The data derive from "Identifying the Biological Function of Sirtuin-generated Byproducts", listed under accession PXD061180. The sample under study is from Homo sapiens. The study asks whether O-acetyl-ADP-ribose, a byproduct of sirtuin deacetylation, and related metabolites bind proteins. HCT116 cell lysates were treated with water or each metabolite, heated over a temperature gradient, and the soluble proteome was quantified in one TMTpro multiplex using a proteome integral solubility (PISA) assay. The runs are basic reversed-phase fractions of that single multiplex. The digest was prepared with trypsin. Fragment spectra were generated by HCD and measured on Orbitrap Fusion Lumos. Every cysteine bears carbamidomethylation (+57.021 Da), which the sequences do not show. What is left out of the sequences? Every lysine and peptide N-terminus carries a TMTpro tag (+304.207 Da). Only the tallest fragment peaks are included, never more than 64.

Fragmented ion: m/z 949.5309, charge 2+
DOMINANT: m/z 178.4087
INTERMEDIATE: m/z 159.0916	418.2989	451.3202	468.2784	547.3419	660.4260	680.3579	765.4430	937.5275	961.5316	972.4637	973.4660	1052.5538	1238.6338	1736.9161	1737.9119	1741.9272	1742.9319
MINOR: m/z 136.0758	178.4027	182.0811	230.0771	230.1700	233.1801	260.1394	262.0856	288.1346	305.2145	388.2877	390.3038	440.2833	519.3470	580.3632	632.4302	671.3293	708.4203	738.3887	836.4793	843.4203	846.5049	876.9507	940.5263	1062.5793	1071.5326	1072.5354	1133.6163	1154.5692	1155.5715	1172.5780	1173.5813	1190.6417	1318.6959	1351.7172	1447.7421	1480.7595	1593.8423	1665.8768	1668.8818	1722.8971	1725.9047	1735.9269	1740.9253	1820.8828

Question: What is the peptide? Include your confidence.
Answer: {"LEIWDTAGQEK": 0.99}

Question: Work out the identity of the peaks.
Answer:
159.09,W immonium
305.21,whole tag
390.30,a(1)
418.30,b(1)
451.32,y(1)
519.35,a(2)
547.34,b(2)
580.36,y(2)
632.43,a(3)
660.43,b(3)
708.42,y(3)
765.44,y(4)
836.48,y(5)
846.50,b(4)
937.53,y(6)
940.53,prec-H2O^2
961.53,b(5)
1052.55,y(7)
1062.58,b(6)
1133.62,b(7)
1190.64,b(8)
1238.63,y(8)
1318.70,b(9)
1351.72,y(9)
1447.74,b(10)
1480.76,y(10)

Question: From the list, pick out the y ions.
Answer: y1, y2, y3, y4, y5, y6, y7, y8, y9 and y10.

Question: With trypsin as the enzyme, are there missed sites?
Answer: No.